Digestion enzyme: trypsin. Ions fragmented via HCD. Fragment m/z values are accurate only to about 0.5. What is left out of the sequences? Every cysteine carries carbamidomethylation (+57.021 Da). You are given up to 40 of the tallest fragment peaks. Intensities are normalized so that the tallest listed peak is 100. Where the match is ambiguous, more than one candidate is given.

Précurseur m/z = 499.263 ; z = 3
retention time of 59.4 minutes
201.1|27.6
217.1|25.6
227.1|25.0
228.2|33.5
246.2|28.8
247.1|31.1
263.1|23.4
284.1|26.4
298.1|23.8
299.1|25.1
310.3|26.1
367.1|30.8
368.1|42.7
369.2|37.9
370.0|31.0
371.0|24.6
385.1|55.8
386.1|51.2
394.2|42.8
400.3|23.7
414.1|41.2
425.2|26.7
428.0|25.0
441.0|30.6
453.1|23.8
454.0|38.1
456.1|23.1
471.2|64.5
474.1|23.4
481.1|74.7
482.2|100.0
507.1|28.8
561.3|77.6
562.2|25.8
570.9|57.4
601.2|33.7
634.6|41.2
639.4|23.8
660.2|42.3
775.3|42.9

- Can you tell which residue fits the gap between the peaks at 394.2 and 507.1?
  Spacing 112.9 -> leucine or isoleucine (L/I), residue mass 113.1.

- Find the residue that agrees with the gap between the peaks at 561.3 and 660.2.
  It works out to 98.9, which fits valine (V) (residue mass 99.1).

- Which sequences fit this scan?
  {"FDMLLTDVSDIVK": 0.99}

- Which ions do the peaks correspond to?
  y2-18 = 228.2, y2 = 246.2, b2 = 263.1, b3 = 394.2, y4 = 474.1, b4 = 507.1, y5 = 561.3, y5 isotope = 562.2, y6 = 660.2, y7 = 775.3

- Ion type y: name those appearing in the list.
  y2, y4, y5, y6 and y7.